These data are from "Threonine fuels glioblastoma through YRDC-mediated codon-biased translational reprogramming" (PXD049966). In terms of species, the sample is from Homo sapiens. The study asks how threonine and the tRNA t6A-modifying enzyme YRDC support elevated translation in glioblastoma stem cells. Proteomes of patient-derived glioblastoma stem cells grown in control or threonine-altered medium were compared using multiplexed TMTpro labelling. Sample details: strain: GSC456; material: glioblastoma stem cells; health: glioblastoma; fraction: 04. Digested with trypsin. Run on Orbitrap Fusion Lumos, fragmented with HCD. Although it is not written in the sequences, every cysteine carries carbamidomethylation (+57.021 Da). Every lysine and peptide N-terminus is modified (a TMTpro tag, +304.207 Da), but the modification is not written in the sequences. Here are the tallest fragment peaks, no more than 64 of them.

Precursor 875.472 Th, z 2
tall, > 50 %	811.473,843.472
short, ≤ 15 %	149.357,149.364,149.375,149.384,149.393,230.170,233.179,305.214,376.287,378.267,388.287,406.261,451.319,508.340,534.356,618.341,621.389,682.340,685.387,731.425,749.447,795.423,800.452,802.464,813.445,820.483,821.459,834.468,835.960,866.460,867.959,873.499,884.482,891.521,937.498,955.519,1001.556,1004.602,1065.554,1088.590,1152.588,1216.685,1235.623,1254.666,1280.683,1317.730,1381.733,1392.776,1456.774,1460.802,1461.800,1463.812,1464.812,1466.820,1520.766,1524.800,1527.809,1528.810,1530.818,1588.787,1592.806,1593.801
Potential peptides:
#1 TM(+15.99)ELAAQSM(+15.99)K: very strong, 99%
Modified residues: oxidation on M2 and oxidation on M9 | Molecular formula: C61[13C]14H130N14[15N]4O24S2 | Backbone bonds with an ion: 8 of 9 | Protein: Charged multivesicular body protein 4a (CHMP4A, Q9BY43) | Position in protein: 105-114 | Protein's organism: Homo sapiens | Order not shown by the fragments: M2-E3
Marked peaks:
- 305.214: cleaved tag
- 378.267: a1+
- 406.261: b1+
- 451.319: y1+
- 534.356: y2-CH4SO+
- 618.341: b3-CH4SO+
- 621.389: y3-CH4SO+
- 682.340: b3+
- 685.387: y3+
- 731.425: b4-CH4SO+
- 749.447: y4-CH4SO+
- 795.423: b4+
- 802.464: b5-CH4SO+
- 813.445: y4+
- 820.483: y5-CH4SO+
- 843.472: p-CH4SO++
- 866.460: b5+
- 873.499: b6-CH4SO+
- 884.482: y5+
- 891.521: y6-CH4SO+
- 937.498: b6+
- 955.519: y6+
- 1001.556: b7-CH4SO+
- 1004.602: y7-CH4SO+
- 1065.554: b7+
- 1088.590: b8-CH4SO+
- 1152.588: b8+
- 1235.623: b9-CH4SO+
- 1280.683: y9-CH4SO+